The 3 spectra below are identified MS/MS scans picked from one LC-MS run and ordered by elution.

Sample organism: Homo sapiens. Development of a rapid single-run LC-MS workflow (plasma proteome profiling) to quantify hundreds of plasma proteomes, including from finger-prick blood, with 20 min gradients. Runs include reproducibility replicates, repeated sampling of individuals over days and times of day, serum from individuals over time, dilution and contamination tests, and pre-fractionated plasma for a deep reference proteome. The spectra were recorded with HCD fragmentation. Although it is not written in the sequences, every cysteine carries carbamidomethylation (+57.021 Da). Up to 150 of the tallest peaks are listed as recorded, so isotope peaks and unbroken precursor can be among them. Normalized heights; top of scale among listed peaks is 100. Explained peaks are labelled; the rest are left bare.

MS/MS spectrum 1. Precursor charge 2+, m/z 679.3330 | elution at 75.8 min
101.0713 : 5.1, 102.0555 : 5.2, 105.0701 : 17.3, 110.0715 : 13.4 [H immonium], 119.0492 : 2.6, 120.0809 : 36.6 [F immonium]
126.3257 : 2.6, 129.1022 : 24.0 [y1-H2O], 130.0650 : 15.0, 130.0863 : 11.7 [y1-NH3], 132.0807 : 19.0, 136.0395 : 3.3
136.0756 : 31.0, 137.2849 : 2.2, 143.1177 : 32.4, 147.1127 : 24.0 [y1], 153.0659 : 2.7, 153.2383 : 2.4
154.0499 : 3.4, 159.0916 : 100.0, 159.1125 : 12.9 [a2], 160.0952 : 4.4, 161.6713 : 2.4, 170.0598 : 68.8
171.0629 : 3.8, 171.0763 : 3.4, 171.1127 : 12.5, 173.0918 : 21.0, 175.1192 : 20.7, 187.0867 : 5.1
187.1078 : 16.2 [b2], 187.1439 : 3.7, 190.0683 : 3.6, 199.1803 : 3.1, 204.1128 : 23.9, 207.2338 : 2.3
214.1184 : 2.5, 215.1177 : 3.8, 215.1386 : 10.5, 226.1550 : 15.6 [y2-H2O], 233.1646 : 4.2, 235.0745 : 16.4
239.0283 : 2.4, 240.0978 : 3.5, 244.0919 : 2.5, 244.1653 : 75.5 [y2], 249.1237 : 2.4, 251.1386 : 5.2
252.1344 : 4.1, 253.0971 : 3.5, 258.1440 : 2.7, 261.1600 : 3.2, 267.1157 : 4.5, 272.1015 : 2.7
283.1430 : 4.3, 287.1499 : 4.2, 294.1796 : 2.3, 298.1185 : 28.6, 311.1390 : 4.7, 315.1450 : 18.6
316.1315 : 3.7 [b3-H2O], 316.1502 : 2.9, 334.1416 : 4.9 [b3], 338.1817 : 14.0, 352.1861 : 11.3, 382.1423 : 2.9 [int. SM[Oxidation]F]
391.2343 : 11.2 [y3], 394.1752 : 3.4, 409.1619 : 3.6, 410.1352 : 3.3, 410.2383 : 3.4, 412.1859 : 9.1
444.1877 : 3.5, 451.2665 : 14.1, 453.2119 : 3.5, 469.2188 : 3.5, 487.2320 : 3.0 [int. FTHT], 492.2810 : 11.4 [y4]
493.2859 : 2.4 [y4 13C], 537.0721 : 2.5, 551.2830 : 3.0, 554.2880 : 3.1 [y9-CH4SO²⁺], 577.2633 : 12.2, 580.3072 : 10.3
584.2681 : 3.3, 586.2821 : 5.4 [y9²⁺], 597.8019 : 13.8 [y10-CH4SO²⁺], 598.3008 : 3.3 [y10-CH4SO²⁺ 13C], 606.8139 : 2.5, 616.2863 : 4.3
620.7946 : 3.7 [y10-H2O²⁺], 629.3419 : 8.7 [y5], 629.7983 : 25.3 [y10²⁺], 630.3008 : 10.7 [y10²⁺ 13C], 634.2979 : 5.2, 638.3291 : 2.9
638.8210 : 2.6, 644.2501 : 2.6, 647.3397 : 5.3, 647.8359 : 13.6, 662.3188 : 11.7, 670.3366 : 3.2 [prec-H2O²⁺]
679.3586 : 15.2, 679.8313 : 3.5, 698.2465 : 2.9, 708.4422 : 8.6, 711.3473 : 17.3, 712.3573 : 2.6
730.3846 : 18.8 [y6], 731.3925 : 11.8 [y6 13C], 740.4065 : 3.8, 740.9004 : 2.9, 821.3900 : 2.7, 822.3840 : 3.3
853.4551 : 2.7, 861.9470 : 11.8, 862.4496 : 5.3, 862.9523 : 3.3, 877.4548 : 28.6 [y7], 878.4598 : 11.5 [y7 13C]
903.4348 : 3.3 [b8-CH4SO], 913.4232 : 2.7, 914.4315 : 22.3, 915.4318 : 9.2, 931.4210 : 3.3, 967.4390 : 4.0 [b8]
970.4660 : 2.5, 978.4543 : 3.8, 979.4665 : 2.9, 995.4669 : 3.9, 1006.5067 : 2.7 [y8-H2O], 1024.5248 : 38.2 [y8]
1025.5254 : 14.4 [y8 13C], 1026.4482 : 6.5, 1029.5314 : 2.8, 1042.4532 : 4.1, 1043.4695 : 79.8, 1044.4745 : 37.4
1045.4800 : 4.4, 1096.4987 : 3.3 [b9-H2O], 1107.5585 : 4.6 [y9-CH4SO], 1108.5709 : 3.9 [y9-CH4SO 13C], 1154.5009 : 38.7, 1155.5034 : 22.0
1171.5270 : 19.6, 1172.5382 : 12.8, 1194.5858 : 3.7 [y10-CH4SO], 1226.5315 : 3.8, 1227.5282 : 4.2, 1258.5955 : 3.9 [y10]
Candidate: VSM[Oxidation]FFTHTFPK - 99%

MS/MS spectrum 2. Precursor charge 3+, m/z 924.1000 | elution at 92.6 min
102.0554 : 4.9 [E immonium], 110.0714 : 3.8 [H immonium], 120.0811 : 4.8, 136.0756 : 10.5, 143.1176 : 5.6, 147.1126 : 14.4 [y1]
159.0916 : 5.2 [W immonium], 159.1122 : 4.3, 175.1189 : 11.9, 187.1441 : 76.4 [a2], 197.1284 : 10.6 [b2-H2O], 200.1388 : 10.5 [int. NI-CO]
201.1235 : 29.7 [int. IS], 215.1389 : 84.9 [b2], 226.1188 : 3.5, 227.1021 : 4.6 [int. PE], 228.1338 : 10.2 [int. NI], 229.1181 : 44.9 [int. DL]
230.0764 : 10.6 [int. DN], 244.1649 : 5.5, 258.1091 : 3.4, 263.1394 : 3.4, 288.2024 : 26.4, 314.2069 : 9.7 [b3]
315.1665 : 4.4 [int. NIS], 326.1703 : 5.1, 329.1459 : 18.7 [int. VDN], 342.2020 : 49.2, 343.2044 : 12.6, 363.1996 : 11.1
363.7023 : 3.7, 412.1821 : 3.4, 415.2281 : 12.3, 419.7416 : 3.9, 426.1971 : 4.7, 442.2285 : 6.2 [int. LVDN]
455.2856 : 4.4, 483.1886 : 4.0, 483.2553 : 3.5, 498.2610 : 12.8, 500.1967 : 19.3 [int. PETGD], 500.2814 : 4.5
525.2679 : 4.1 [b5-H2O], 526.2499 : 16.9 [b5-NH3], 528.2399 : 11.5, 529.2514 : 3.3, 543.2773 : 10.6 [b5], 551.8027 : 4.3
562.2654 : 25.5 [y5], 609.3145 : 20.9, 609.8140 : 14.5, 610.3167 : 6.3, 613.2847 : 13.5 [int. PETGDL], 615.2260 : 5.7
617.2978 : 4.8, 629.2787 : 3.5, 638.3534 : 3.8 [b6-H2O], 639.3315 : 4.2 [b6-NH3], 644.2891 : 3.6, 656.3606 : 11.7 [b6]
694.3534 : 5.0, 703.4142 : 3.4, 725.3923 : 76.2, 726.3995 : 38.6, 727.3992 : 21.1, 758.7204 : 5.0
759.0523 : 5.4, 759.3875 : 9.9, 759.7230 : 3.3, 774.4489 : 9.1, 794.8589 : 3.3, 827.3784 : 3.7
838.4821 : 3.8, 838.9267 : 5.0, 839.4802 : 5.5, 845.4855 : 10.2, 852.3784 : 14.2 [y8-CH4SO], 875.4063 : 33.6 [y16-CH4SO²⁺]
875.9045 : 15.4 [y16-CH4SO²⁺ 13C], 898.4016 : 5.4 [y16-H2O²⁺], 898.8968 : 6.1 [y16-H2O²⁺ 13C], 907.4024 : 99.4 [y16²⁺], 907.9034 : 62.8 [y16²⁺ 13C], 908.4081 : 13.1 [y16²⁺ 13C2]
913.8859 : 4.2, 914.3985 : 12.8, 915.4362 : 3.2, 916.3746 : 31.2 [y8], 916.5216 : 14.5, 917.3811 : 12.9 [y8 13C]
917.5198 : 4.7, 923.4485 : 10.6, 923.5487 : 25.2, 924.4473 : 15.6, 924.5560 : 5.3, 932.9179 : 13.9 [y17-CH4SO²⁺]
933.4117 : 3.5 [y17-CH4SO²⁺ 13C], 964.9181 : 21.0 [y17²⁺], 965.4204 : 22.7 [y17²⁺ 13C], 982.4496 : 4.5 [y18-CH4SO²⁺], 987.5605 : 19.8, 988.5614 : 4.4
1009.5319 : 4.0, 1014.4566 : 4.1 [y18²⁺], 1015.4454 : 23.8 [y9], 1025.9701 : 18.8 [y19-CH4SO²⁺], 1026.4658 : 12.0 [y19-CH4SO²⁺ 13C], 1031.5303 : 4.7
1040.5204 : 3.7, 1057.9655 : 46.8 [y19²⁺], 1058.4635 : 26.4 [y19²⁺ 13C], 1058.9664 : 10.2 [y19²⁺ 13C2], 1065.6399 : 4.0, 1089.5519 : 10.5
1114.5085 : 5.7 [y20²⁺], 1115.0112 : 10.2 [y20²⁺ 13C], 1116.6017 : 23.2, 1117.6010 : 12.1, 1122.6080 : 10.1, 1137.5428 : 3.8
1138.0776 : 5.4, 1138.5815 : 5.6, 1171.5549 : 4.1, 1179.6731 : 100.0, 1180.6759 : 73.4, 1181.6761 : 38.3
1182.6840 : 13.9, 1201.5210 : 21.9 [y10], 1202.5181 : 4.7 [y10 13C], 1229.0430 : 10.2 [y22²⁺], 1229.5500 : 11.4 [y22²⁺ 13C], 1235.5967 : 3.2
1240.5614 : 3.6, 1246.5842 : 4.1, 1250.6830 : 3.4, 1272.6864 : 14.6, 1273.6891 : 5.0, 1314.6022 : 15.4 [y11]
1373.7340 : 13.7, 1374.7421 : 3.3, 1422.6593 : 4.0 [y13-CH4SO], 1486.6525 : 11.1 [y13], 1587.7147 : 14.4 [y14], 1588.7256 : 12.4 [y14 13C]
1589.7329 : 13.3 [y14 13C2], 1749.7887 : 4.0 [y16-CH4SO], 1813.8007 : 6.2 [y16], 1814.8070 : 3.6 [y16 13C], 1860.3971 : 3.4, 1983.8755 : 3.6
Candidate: TLVDNISVDPETGDLWVGCHPNGM[Oxidation]K - 99%

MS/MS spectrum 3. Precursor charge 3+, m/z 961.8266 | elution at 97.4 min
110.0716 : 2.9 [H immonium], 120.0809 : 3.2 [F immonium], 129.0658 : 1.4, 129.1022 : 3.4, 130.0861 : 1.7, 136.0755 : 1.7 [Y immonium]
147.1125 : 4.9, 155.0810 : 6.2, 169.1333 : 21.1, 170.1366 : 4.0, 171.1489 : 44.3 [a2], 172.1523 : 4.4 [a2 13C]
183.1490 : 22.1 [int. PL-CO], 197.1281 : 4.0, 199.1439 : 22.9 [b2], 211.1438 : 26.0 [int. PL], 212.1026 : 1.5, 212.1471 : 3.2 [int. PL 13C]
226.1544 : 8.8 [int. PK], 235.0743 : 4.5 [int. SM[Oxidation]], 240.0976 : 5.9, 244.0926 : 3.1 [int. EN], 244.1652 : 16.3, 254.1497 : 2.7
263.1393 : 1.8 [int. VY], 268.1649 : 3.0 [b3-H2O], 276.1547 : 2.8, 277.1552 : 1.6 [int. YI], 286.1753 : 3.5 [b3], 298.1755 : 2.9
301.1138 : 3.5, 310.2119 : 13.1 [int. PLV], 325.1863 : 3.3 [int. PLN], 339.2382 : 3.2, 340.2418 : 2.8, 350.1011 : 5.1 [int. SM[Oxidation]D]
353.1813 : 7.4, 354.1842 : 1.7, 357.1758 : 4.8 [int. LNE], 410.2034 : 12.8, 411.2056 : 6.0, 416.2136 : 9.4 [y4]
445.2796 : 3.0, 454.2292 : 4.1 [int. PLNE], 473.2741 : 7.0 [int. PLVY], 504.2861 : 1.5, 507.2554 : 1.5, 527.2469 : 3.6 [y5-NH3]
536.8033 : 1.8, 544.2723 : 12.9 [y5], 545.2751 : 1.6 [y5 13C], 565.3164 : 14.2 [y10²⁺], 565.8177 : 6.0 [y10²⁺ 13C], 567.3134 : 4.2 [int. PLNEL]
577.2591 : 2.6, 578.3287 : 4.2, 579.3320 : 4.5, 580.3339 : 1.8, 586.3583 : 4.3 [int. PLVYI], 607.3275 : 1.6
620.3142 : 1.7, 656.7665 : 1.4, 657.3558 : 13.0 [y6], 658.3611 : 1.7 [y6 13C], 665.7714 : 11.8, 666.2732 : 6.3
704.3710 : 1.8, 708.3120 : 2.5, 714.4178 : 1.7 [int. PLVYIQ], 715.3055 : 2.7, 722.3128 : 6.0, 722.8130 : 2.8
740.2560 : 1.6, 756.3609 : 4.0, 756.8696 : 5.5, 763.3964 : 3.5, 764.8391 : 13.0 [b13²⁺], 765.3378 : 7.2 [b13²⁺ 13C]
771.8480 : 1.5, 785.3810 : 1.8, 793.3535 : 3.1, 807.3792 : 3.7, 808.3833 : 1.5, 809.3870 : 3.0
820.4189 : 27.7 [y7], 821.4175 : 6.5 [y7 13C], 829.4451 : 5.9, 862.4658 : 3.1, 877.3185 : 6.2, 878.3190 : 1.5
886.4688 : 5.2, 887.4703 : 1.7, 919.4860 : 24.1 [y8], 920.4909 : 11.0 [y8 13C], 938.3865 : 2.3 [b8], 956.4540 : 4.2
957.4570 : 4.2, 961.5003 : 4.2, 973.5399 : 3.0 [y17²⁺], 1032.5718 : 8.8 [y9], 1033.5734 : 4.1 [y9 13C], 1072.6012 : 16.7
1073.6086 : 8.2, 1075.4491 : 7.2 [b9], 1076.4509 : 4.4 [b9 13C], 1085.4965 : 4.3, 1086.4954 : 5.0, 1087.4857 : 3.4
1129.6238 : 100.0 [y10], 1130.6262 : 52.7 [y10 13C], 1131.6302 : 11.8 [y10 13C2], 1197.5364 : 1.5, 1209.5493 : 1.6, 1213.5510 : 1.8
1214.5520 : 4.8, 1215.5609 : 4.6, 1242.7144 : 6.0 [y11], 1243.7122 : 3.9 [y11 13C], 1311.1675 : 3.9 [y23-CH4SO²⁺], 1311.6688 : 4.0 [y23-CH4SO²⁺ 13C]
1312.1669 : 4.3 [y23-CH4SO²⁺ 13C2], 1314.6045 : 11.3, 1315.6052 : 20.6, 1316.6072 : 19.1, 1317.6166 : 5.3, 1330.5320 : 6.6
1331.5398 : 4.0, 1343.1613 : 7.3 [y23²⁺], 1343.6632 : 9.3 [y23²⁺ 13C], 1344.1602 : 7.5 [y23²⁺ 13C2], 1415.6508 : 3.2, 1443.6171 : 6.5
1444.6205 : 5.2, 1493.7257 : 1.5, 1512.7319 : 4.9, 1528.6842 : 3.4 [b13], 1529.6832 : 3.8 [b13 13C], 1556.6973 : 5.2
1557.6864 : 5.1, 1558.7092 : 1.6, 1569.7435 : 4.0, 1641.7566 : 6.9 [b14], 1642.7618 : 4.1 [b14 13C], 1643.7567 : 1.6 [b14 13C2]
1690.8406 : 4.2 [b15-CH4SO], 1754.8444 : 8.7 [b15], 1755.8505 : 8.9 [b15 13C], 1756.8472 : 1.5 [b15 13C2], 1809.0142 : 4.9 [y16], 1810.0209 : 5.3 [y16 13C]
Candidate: VVSM[Oxidation]DENFHPLNELIPLVYIQDPKG - 99%